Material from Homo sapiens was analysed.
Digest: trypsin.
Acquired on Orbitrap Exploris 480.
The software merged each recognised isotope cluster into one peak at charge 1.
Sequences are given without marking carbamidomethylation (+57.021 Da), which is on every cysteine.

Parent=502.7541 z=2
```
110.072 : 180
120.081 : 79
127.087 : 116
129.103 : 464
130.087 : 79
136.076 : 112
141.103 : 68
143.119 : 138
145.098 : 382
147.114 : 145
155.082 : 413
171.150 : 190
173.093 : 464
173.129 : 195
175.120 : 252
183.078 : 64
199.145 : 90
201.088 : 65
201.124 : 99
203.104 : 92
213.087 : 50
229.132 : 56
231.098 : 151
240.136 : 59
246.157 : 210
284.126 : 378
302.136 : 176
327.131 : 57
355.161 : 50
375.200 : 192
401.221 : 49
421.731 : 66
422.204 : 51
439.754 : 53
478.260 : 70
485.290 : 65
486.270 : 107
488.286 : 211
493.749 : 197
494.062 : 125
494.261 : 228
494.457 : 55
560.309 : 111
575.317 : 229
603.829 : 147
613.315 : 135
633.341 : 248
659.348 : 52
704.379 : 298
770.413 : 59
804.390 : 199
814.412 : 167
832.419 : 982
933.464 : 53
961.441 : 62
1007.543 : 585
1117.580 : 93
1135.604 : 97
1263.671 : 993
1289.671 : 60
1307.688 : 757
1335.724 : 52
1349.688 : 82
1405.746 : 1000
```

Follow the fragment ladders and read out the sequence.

The precursor, m/z 502.7541 with charge state 2+, has neutral mass 1003.494 Da.

From a start of water plus a proton (19.018), the y ions read from the C-terminal end:
y1 175.120: +156.102 = R
y2 246.157: +71.037 = A
y3 375.200: +129.043 = E
y4 488.286: +113.086 = L/I
y5 575.317: +87.031 = S
y 832.419: +257.102 = possibly A + W, or C(+57.02) + P, or E + Q (order not shown)
y 933.464: +101.045 = T
Last y ion to MH+: 71.04 = A

Take a proton (1.007) as the start and read the b series from the N-terminus:
b2 173.093: +172.086 = possibly A + T (order not shown)
b3 302.136: +129.043 = E

Between the cleavages of b 302.136 and y 575.317, by the precursor mass: 128.06 = possibly Q, or A + G (order not shown)

Sequence with mass gaps: ATE<128.06>SLEAR. L = Leu or Ile.

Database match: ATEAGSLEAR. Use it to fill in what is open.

Gap 128.06 -> AG (128.059)
The whole peptide comes to 1003.493 Da, against 1003.494 measured.

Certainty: 99%
Ion assignments:
m/z 175.120: y1
m/z 246.157: y2
m/z 375.200: y3
m/z 488.286: y4
m/z 575.317: y5
m/z 832.419: y8
m/z 933.464: y9
m/z 173.093: b2
m/z 302.136: b3
m/z 229.132: y2-NH3
m/z 814.412: y8-H2O
m/z 155.082: b2-H2O
m/z 284.126: b3-H2O
m/z 355.161: b4-H2O
m/z 145.098: a2
m/z 493.749: parent-H2O++